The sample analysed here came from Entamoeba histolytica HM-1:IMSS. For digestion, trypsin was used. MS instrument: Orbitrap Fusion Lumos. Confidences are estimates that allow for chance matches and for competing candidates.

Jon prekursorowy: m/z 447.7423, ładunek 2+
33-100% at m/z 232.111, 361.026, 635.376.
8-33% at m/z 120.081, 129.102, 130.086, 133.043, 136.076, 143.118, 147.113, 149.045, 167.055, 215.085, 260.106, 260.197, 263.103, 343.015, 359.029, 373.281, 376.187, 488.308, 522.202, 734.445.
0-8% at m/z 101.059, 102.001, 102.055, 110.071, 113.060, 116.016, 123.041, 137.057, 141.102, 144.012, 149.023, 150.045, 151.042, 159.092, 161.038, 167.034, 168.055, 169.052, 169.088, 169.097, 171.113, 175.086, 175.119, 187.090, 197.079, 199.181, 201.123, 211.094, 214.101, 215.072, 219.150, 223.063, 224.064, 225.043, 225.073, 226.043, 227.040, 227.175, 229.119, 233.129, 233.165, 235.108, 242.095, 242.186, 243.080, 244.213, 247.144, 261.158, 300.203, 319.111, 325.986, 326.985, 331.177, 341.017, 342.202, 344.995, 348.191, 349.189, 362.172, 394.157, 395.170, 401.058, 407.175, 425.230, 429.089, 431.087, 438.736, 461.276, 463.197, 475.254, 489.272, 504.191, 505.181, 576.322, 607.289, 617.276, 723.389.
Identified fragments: 147.113 y1; 260.197 y2; 373.281 y3; 488.308 y4; 635.376 y5; 734.445 y6; 260.106 b2; 407.175 b3; 522.202 b4; 129.102 y1-H2O; 130.086 y1-NH3; 242.186 y2-H2O; 242.095 b2-H2O; 504.191 b4-H2O; 617.276 b5-H2O; 133.043 a1; 232.111 a2; 438.736 p-H2O^2; 199.181 internal-IL-CO; 201.123 internal-DI-CO; 219.150 internal-VF-CO; 227.175 internal-IL; 229.119 internal-DI; 235.108 internal-FD-CO; 247.144 internal-VF; 263.103 internal-FD; 342.202 internal-DIL; 362.172 internal-VFD; 376.187 internal-FDI; 475.254 internal-VFDI; 489.272 internal-FDIL; 120.081 imm. F
Best match: C[+57.0215]VFDILK
Estimated confidence: 0.99
Next best: nothing close
Molecular formula: C41H67N9O11S; Precursor error: +2.2 ppm; Explained intensity: 57%; Bond coverage: 6 of 6; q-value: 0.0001